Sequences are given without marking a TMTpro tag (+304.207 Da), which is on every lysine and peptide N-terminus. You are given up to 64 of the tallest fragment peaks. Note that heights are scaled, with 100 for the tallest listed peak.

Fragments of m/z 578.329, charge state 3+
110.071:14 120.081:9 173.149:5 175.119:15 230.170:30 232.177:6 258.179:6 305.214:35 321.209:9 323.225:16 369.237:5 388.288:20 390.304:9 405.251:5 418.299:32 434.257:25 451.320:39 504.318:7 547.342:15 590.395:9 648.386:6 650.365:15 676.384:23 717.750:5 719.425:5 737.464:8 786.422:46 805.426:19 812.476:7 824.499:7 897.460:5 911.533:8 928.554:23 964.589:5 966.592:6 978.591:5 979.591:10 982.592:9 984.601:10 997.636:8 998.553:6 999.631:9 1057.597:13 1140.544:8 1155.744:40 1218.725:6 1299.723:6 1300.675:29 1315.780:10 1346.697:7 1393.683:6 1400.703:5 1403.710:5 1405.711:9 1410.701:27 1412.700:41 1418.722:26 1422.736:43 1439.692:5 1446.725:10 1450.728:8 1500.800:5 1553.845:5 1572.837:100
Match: ELEESSFRK
Probability: 0.99
Runners-up: none
Mods: only the fixed ones | Calculated mass: 1731.9652 Da | Explained intensity: 27% | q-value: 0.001
Assigned peaks:
110.071 14 none
120.081 9 F immonium
173.149 5 none
175.119 15 none
230.170 30 none
232.177 6 none
258.179 6 none
305.214 35 intact tag
321.209 9 none
323.225 16 none
369.237 5 y3-17^2
388.288 20 none
390.304 9 none
405.251 5 none
418.299 32 none
434.257 25 b1
451.320 39 y1
504.318 7 none
547.342 15 b2
590.395 9 y2-17
648.386 6 a3
650.365 15 y8^2
676.384 23 b3
717.750 5 none
719.425 5 none
737.464 8 y3-17
786.422 46 none
805.426 19 b4
812.476 7 none
824.499 7 y4-17
897.460 5 none
911.533 8 y5-17
928.554 23 y5
964.589 5 none
966.592 6 none
978.591 5 none
979.591 10 none
982.592 9 none
984.601 10 none
997.636 8 none
998.553 6 none
999.631 9 none
1057.597 13 y6
1140.544 8 none
1155.744 40 none
1218.725 6 none
1299.723 6 y8
1300.675 29 none
1315.780 10 none
1346.697 7 none
1393.683 6 none
1400.703 5 none
1403.710 5 none
1405.711 9 none
1410.701 27 none
1412.700 41 none
1418.722 26 none
1422.736 43 none
1439.692 5 none
1446.725 10 none
1450.728 8 none
1500.800 5 none
1553.845 5 none
1572.837 100 none

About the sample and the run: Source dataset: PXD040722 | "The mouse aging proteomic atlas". Source species: Mus musculus. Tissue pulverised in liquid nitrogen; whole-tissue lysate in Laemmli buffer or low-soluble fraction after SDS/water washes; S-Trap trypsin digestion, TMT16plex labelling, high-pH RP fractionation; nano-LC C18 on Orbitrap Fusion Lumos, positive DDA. Recorded for this sample: strain: C57BL/6J; genotype: wild type; mixed in run: ages 6, 15, 24 and 30 months. Proteolytic enzyme: trypsin. Data acquired on Orbitrap Fusion Lumos.